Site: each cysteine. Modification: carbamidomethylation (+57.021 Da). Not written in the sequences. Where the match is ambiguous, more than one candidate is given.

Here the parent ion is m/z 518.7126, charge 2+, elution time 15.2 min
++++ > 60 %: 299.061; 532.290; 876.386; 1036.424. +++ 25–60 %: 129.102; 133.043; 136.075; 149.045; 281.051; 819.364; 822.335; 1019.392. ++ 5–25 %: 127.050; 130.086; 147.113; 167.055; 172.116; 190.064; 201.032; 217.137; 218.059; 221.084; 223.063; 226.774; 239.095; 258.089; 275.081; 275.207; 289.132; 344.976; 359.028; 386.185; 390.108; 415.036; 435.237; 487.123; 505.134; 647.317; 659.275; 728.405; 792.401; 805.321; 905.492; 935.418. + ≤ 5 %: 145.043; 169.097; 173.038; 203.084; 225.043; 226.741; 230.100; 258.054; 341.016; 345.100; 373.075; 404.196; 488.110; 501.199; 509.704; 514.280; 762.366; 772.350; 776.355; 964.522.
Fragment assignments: 129.102 [y1-H2O]; 130.086 [y1-NH3]; 133.043 [a1]; 147.113 [y1]; 190.064 [a2]; 218.059 [b2]; 275.081 [b3]; 275.207 [y2]; 386.185 [internal-PCK]; 390.108 [b4]; 435.237 [y3]; 487.123 [b5-H2O]; 505.134 [b5]; 509.704 [precursor-H2O^2]; 514.280 [y4-H2O]; 532.290 [y4]; 647.317 [y5]; 819.364 [y7]; 876.386 [y8]
Shortlist:
#1 CGGDDPCKK: 0.99
Modifications: only the fixed ones; Molecular formula: C39H65N13O16S2; Monoisotopic mass: 1035.4114 Da; Matched intensity: 41%; Bonds covered: 8 of 8; Termini: one end was not made by the enzyme; Residues the ladder does not order: none

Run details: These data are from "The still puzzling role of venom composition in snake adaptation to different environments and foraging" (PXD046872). The sample: material: venom (pooled per species); extract: in-solution tryptic digest (FASP); setting: wild-caught, Amazon rainforest. Protein digestion was performed with trypsin. The measurements were made on Orbitrap Exploris 480.